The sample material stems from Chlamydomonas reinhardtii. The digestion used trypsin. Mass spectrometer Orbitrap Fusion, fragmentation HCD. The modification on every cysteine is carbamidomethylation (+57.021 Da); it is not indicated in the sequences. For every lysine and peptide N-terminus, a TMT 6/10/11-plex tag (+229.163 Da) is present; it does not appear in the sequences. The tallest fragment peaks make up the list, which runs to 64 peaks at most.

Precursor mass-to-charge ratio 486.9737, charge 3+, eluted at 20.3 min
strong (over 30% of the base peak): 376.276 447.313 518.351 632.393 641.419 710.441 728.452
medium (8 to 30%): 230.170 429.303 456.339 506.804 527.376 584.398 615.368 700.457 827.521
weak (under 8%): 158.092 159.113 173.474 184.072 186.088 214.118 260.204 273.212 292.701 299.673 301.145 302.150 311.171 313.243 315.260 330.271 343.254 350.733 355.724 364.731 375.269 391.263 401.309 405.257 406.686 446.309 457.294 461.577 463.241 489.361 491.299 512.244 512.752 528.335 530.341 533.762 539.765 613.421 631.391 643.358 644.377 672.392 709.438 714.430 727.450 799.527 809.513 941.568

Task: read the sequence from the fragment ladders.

Precursor m/z = 486.9737, charge = 3+, neutral mass = 1457.899 Da.

Starting from water plus a proton (19.018), the y series reads from the C-terminus:
y1 376.276: +357.258 = K(+229.16)
y2 447.313: +71.037 = A
y3 518.351: +71.038 = A
y4 632.393: +114.042 = N
Last y ion to MH+: 826.51 = an unresolved gap

b-ion series, N-terminus onward, starting at 1.007 (a proton):
b1 343.254: +342.247 = L/I with the terminal +229.16
b2 456.339: +113.085 = L/I
b3 527.376: +71.037 = A
b4 584.398: +57.022 = G
b5 641.419: +57.021 = G
b6 728.452: +87.033 = S
b7 827.521: +99.069 = V
b8 941.568: +114.047 = N
From the last b ion to the whole peptide (MH+ - H2O): 499.33 = an unresolved gap

Calculated mass 1457.897 Da; matched peptide LLAGGSVNAAK. The masses do not tell L from I, so that choice is not read from the ladders.

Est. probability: 99%
Fragment assignments: 728.452 [b(6)], 447.313 [y(2)], 376.276 [y(1)], 632.393 [y(4)], 710.441 [b(6)-H2O], 518.351 [y(3)], 641.419 [b(5)], 527.376 [b(3)], 230.170 [intact tag], 615.368 [y(4)-NH3], 827.521 [b(7)], 700.457 [a(6)], 456.339 [b(2)], 429.303 [y(2)-H2O], 584.398 [b(4)], 343.254 [b(1)], 158.092 [internal NA-CO], 809.513 [b(7)-H2O], 941.568 [b(8)], 186.088 [internal NA], 799.527 [a(7)], 214.118 [internal VN], 714.430 [y(5)-NH3], 613.421 [a(5)], 315.260 [a(1)]